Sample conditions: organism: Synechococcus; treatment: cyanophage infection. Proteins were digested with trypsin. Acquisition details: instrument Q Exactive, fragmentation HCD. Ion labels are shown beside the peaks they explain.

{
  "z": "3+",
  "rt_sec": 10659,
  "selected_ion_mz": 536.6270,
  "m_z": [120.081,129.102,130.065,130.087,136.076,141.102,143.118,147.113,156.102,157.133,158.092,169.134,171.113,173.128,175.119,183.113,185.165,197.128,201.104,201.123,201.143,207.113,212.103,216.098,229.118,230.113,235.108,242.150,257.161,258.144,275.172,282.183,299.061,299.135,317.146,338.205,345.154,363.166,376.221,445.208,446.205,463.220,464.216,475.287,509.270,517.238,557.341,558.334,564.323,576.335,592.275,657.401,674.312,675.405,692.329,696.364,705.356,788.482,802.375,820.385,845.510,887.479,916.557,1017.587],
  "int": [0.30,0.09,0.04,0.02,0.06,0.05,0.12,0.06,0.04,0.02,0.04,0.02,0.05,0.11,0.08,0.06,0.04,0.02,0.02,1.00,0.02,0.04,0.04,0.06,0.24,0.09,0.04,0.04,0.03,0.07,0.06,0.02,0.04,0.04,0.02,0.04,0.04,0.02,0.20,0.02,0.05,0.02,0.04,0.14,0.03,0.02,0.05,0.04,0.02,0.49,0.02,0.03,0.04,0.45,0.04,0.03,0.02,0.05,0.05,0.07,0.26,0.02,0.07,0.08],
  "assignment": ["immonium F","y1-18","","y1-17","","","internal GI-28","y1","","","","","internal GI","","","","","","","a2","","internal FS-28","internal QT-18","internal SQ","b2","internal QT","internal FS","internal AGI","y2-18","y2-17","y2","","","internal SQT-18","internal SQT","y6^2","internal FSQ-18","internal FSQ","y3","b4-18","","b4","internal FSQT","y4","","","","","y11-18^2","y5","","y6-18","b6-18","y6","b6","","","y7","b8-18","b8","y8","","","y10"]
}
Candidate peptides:
1) DIFSQTAGIVTVTQK (0.99)
PTMs: none
Molecular formula: C71H118N18O24
Precursor mass error: +1.6 ppm
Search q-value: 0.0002
Order not fixed by the main ion series: D1-I2, F3-S4